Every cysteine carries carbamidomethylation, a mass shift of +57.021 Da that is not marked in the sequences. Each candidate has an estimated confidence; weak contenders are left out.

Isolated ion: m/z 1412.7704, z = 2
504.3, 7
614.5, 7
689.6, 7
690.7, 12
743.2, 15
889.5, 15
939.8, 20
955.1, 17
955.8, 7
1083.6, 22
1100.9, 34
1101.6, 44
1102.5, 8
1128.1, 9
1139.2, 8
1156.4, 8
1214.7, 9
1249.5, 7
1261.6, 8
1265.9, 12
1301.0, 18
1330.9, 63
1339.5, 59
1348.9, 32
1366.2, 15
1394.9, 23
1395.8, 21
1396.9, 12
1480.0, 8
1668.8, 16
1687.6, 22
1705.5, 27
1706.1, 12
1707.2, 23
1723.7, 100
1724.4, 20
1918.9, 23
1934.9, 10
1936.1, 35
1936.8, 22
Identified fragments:
m/z 504.3: y4
m/z 614.5: y5-H2O
m/z 689.6: y6
m/z 889.5: y8
m/z 1083.6: y10-H2O
m/z 1101.6: y10
m/z 1102.5: y10 M+1
m/z 1156.4: b10
m/z 1214.7: y11
m/z 1330.9: b24-H2O(2+)
m/z 1339.5: y24-H2O(2+) or b24(2+)
m/z 1480.0: b13-H2O
m/z 1668.8: y15
m/z 1706.1: b15-H2O
m/z 1723.7: b15
m/z 1918.9: b17-NH3
m/z 1936.1: b17
Candidate sequences:
#1 EVQTNDLKEVVNKLIPDSIGKDIEK: fairly high
Calculated monoisotopic mass: 2823.5230 Da; Mass error: +1.2 ppm; Intensity explained: 53%; Protein match: Small ribosomal subunit protein eS1 (RPS3A, P61247); Location: 175-199; Precursor neutral mass: 2823.526 Da

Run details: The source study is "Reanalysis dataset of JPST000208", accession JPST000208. Organism of origin: Homo sapiens. The sample: material: cultured cells; health: colorectal cancer; mixed cell lines: SW480 (non-metastatic) and SW620 (metastatic). Proteins were digested with trypsin. Run on LTQ Orbitrap Velos. Fragment masses are of low resolution, good to about 0.5 m/z.